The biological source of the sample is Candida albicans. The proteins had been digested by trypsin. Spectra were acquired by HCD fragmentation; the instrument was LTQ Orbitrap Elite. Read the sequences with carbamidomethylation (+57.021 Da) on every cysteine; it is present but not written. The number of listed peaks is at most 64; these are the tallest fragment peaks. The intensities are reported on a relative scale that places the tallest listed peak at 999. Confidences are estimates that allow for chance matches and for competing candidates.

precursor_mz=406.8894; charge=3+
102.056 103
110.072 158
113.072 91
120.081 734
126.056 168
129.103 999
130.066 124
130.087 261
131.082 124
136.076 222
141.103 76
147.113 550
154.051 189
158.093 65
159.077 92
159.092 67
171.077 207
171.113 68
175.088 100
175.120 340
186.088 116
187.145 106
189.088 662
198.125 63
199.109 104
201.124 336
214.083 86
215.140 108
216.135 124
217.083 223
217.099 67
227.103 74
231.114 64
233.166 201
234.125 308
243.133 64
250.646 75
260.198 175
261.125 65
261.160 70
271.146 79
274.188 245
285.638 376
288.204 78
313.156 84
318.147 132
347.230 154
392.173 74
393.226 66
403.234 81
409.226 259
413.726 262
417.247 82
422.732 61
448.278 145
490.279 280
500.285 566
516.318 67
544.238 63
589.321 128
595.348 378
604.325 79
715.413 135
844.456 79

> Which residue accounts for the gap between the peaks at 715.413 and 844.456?
With a residue mass of 129.043, glutamate (E) matches the gap of 129.043.

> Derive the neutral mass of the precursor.
Evaluating 3 × (m/z − 1.00728) gives 1217.646 Da.

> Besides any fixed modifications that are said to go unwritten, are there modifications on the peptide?
No, none to report.

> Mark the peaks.
120.081: imm(F); 500.285: y4; 175.120: y1; 234.125: a2; 413.726: y7-H2O++; 274.188: y2; 715.413: y6; 102.056: imm(E); 403.234: y3; 844.456: y7; 250.646: y4++; 158.093: y1-NH3; 422.732: y7++

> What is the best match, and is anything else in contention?
NFIESKPEVR
Probability correct: 99%
Other possibilities: none found

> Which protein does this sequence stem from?
Uncharacterized protein (FOB64_006287, A0A8H6BTD1), residues 142 to 151.

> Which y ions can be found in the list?
y1, y2, y3, y4, y6 and y7.

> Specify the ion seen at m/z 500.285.
m/z 500.285 is identified as y4, representing the last 4 residues (PEVR), charge 1+.

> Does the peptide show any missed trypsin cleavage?
Zero missed sites.